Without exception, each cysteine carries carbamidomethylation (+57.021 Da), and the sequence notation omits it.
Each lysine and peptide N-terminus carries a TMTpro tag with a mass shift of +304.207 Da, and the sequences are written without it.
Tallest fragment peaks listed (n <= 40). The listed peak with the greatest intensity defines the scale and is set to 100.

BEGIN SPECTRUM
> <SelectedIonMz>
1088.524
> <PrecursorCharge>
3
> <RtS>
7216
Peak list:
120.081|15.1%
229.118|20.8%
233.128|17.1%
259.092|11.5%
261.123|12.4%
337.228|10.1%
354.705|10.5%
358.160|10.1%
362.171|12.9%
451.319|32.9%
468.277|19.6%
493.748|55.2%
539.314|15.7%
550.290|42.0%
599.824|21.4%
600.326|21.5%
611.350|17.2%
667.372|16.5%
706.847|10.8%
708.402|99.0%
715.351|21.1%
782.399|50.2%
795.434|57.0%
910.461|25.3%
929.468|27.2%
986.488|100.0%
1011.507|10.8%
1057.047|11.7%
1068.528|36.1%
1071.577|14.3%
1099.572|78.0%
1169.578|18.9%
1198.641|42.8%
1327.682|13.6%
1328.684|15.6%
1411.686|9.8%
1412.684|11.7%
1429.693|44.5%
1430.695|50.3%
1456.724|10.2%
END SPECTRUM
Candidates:
  YAQDFGLVEEACFPYTGTDSPCK - high, 99%
Elemental formula: C133[13C]14H217N29[15N]4O46S2 | Intensity explained: 85% | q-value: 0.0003 | Species: Homo sapiens | Stretches of unproven order: A11-F13, P14-Y15
Labelled peaks: 120.081 is immonium F; 229.118 is int VE; 233.128 is int PY-CO; 259.092 is int EE; 261.123 is int PY; 354.705 is y(3)^2; 358.160 is int VEE; 362.171 is int PYT; 451.319 is y(1); 468.277 is b(1); 539.314 is b(2); 611.350 is y(2); 667.372 is b(3); 708.402 is y(3); 715.351 is y(10)^2; 782.399 is b(4); 795.434 is y(4); 910.461 is y(5); 929.468 is b(5); 986.488 is b(6); 1011.507 is y(6); 1068.528 is y(7); 1071.577 is a(7); 1099.572 is b(7); 1169.578 is y(8); 1198.641 is b(8); 1327.682 is b(9); 1328.684 is b(9) 13C; 1411.686 is y(10)-H2O; 1412.684 is y(10)-H2O 13C; 1429.693 is y(10); 1430.695 is y(10) 13C; 1456.724 is b(10)

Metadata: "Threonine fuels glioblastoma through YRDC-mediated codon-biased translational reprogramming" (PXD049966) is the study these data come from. The sample is from Homo sapiens. The sample: strain: GSC456; material: glioblastoma stem cells; health: glioblastoma; fraction: 04. Proteolytic enzyme: trypsin. Setup: Orbitrap Fusion Lumos, HCD.